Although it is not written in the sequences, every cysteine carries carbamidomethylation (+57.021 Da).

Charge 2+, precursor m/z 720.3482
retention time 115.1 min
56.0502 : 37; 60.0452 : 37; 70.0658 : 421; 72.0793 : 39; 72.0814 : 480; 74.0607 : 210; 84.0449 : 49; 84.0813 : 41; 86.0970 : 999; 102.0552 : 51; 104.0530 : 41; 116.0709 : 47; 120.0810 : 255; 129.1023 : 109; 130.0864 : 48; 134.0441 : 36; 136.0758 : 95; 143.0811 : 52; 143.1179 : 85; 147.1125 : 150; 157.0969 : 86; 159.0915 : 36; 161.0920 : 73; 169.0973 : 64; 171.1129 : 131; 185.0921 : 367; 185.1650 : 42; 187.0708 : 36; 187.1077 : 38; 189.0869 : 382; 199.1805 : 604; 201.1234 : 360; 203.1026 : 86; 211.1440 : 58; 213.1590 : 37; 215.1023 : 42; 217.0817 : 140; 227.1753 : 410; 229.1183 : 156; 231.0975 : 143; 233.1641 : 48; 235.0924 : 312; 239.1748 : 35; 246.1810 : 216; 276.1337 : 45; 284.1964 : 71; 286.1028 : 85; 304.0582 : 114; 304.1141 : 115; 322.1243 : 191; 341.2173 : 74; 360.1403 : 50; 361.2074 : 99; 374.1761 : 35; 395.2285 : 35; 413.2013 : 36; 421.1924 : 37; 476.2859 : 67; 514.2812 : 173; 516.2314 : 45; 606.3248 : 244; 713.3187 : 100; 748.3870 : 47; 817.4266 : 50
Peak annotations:
134.0441	y1 +D
235.0924	y2 +T
322.1243	y3 +S
421.1924	y4 +V
171.1129	b2 +GI
284.1964	b3 +L
341.2173	b4 +G
217.0817	y2-H2O
304.1141	y3-H2O
143.1179	a2
60.0452	Imm-S
72.0814	Imm-V
74.0607	Imm-T
84.0449	Imm-E-H2O
86.0970	Imm-L/I
102.0552	Imm-E
136.0758	Imm-Y
Match: GILGYTEDAVVSTD
P(correct): 0.99
Other contenders: nothing close
Modifications: none; Explained intensity: 35%; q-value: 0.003; Protein: Glyceraldehyde-3-phosphate dehydrogenase (CNAG_06699, J9VRH1); Position in protein: 272-285; Protein's organism: Cryptococcus neoformans; Peptide ends: one end was not made by the enzyme

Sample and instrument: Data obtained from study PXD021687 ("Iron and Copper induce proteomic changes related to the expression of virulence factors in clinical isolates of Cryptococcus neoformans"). The sample comes from Cryptococcus neoformans VNI. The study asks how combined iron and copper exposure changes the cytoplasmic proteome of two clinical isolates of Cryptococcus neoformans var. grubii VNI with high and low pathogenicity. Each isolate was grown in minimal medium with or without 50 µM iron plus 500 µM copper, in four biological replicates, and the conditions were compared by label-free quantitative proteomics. Experimental condition: strain: clinical isolate 2807 (VNI); material: cytoplasmic protein extract of yeast cells; medium: minimal medium. Protein cleavage by trypsin. Which instrument? Q Exactive HF.